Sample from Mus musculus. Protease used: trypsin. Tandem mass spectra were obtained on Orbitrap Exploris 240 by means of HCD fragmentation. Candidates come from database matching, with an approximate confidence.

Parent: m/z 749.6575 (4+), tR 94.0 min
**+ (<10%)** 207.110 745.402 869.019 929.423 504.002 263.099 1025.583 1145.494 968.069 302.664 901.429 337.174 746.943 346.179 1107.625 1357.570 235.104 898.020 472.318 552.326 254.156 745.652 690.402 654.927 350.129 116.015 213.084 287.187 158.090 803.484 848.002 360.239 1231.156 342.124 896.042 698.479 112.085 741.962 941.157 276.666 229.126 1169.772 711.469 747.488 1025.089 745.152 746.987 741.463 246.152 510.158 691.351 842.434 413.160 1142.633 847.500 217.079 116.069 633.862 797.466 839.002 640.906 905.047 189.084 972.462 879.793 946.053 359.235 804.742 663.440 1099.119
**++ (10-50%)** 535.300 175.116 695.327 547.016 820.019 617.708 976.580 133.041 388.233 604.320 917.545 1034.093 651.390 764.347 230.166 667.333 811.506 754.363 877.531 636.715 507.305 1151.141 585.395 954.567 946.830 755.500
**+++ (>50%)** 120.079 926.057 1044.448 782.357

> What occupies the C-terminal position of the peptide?
Arginine (R)

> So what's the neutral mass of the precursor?
Neutral mass: 2994.601 Da; formula: (m/z − 1.00728) × 4.

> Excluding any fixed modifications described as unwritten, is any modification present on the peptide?
Yep: a TMT 6/10/11-plex tag on the N-terminus, carbamidomethylation on C4 and a TMT 6/10/11-plex tag on K16.

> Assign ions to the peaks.
175.116: y1, 246.152: y2, 359.235: y3, 472.318: y4, 698.479: y6, 1169.772: y8, 585.395: y8(2+), 663.440: y9(2+), 755.500: y11(2+), 504.002: y11(3+), 820.019: y12(2+), 547.016: y12(3+), 877.531: y13(2+), 926.057: y14(2+), 617.708: y14(3+), 976.580: y15(2+), 651.390: y15(3+), 1034.093: y16(2+), 1107.625: y17(2+), 1151.141: y18(2+), 1231.156: y19(2+), 287.187: b1, 388.233: b2, 535.300: b3, 695.327: b4, 782.357: b5, 929.423: b6, 1044.448: b7, 1145.494: b8, 1357.570: b10, 879.793: b19(3+), 158.090: y1-17, 229.126: y2-17, 654.927: y9-17(2+), 711.469: y10-17(2+), 746.987: y11-17(2+), 811.506: y12-17(2+), 869.019: y13-17(2+), 917.545: y14-17(2+), 968.069: y15-17(2+), 1025.089: y16-18(2+), 1025.583: y16-17(2+), 1099.119: y17-17(2+), 1142.633: y18-17(2+), 764.347: b5-18, 360.239: a2, 507.305: a3, 667.333: a4, 754.363: a5, 901.429: a6, 745.152: parent-18(4+), 745.402: parent-17(4+), 189.084: int(DT-28), 207.110: int(SF-28), 213.084: int(PD), 217.079: int(DT), 235.104: int(SF), 263.099: int(FD), 342.124: int(PDE), 350.129: int(SFD), 413.160: int(PDEA), 510.158: int(C[Carbamidomethyl]SFD), 112.085: immonium R-17, 120.079: immonium F, 133.041: immonium C(cam), 230.166: tag ion, 745.652: parent-17(4+) iso1, 747.488: y11-17(2+) iso1

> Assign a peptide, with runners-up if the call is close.
[TMT6plex]-GTFC[Carbamidomethyl]SFDTPDEAIRNK[TMT6plex]LILIAR (confidence 99%)

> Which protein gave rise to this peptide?
4-aminobutyrate aminotransferase, mitochondrial (Abat, P61922), residues 437 to 458.

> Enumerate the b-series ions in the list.
b1, b2, b3, b4, b5, b6, b7, b8, b10 and b19.

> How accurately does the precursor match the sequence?
Against the calculated m/z of 749.6664, the error is -11.9 ppm.